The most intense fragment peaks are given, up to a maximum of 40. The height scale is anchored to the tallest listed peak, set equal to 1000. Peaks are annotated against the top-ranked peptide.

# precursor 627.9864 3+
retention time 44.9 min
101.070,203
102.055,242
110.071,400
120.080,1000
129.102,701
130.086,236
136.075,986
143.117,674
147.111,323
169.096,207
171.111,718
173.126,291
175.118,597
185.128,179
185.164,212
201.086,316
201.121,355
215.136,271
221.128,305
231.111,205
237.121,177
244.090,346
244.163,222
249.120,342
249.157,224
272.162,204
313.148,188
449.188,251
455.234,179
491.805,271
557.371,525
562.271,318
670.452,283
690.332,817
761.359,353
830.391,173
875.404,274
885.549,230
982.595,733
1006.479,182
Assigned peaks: 175.118: y1; 449.188: y3; 562.271: y4; 690.332: y6; 761.359: y7; 875.404: y8; 244.090: b3-H2O; 136.075: immonium Y
Match: SSSLVGVITYNAGALNC[+57.0215]R [fairly confident, 90%]
Molecular formula: C79H132N24O27S | Calculated monoisotopic mass: 1880.9414 Da | Mass error: -2.2 ppm | Explained intensity: 27% | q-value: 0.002

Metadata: organism=Arabidopsis thaliana. Recorded for this sample: strain: Col-0; material: seedling nuclei; time: 15-day-old seedlings; medium: MS medium with 1% sucrose; extract: nuclear protein extract. Digested with trypsin. The instrument in this experiment was Q Exactive Plus.